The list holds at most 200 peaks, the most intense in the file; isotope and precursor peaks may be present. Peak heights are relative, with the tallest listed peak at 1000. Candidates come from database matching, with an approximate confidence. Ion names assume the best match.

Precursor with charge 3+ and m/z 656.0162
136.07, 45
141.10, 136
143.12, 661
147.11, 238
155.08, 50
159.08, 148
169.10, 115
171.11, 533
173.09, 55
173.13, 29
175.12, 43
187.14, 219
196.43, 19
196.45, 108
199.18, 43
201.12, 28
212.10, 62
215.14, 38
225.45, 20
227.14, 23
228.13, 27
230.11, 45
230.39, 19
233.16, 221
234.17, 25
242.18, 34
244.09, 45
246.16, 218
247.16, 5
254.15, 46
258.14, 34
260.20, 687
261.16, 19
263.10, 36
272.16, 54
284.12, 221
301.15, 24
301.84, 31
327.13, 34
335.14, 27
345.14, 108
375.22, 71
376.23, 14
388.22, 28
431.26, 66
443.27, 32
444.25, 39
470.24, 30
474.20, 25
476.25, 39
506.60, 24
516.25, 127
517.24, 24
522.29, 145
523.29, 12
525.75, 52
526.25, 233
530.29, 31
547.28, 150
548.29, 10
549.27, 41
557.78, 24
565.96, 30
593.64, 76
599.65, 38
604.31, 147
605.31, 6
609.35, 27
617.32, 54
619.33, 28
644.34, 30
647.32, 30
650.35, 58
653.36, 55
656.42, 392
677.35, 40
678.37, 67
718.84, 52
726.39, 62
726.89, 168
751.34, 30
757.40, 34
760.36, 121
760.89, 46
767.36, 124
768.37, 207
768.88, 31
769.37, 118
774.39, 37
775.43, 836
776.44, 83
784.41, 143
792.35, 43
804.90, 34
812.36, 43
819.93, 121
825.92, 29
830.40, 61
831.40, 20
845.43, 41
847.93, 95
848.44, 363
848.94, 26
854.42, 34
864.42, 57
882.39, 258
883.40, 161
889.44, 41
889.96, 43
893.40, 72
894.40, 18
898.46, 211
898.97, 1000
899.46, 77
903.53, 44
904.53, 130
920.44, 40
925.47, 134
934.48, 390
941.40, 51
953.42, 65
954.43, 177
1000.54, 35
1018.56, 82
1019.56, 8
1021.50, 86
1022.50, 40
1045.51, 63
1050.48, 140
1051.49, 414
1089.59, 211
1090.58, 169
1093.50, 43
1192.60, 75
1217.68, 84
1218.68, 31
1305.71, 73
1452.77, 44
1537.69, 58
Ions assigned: y1+ +K (147.11), y2+ +L (260.20), y3+ +D (375.22), y4+ +F (522.29), y6+ +GV (678.37), y7+ +P (775.43), y7++ (388.22), y8+ +K (903.53), y9+ +D (1018.56), y10+ +A (1089.59), y11+ +K (1217.68), y11++ (609.35), y13++ +FS (726.39), y16++ +GAD (847.93), y17++ +T (898.46), b2+ +VA (171.11), b3+ +T (272.16), y2-H2O+ (242.18), y8-H2O++ (443.27), y9-H2O+ (1000.54), y12-NH3++ (644.34), y18-NH3++ (925.47), b3-H2O+ (254.15), b11-H2O+ (1045.51), a2+ (143.12), p-NH3+++ (650.35), ATG-H2O internal (212.10), ATG internal (230.11), GAD internal (244.09), ATGA internal (301.15), TGAD internal (345.14), PGVFD internal (516.25), y3+ M+1 (376.23), y4+ M+1 (523.29), y7+ M+1 (776.44), y9+ M+1 (1019.56), y11+ M+1 (1218.68)
ID: VATGADFSKADKPGVFDLK [0.99]
PTMs: none
Elemental formula: C89H140N22O28
Calculated mass: 1965.0207 Da
Mass error: +3.1 ppm
Backbone bonds with an ion: 13 of 18
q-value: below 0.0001
Protein match: ACB domain-containing protein (SMACR_01001, A0A8S8ZKQ8)
Organism: Sordaria macrospora
Likely co-fragmented peptide: FIPADYGSVDAR [z=2] - y1+ (175.12), y2+ (246.16), y5+ (547.28), y6+ (604.31), y7+ (767.36), y8+ (882.39), y10+ (1050.48)

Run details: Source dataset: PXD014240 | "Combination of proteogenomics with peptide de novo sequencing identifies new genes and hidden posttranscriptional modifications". The origin of the sample is Sordaria macrospora. Sample conditions: strain: R19027 (wild type); genotype: wild type; genome: PRJNA391581; material: mycelium; time: 7 days; medium: BMM liquid medium; method: trypsin digestion, pH 8. For digestion, trypsin was used.